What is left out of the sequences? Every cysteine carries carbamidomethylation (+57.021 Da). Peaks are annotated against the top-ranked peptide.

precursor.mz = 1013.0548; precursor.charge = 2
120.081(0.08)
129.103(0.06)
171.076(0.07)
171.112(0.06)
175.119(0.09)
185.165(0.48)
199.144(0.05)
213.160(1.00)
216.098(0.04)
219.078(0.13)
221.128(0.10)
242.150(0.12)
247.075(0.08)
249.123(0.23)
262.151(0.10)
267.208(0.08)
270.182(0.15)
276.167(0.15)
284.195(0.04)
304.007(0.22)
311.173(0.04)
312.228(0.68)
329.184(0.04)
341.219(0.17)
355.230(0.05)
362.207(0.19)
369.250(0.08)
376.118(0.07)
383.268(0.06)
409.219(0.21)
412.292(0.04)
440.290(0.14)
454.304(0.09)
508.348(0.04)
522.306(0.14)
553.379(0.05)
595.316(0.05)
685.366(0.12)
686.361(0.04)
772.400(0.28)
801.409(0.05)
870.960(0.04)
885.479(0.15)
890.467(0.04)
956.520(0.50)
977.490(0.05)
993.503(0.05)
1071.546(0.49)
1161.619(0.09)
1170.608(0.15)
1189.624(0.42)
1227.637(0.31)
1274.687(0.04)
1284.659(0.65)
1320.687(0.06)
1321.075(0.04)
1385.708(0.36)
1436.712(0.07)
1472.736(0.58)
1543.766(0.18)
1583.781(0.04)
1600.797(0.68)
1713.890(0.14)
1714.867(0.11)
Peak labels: [(120.08, "imm F"), (171.11, "IG internal"), (175.12, "y1"), (185.17, "a2"), (199.14, "VV internal"), (213.16, "b2"), (216.10, "GAS internal"), (242.15, "IGA internal"), (262.15, "y2"), (270.18, "VIG internal"), (312.23, "b3"), (329.18, "IGAS internal"), (341.22, "VIGA internal"), (369.25, "VVIG internal"), (409.22, "y3"), (522.31, "y4"), (685.37, "y5"), (772.40, "y6"), (885.48, "y7"), (956.52, "y8"), (1071.55, "y9"), (1170.61, "y10"), (1227.64, "y11"), (1284.66, "y12"), (1385.71, "y13"), (1472.74, "y14"), (1543.77, "y15"), (1583.78, "y16-NH3"), (1600.80, "y16"), (1713.89, "y17")]
Peptide candidates:
1. LVVIGASTGGVDALSYIFSR (confidence 99%)
PTMs: none
Formula: C92H149N23O28
Bond coverage: 18 of 19
From protein: protein-glutamate methylesterase (cheB, A0AAI8QH27)
Species: Helicobacter cinaedi
Order taken from the database: L1-V2

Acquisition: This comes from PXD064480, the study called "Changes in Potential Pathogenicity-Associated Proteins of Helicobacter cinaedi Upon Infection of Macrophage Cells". Sample from Helicobacter cinaedi CCUG 18818 = ATCC BAA-847. Recorded for this sample: strain: ATCC BAA-847. The peptides result from digestion with trypsin. The mass spectrometer was Q Exactive HF.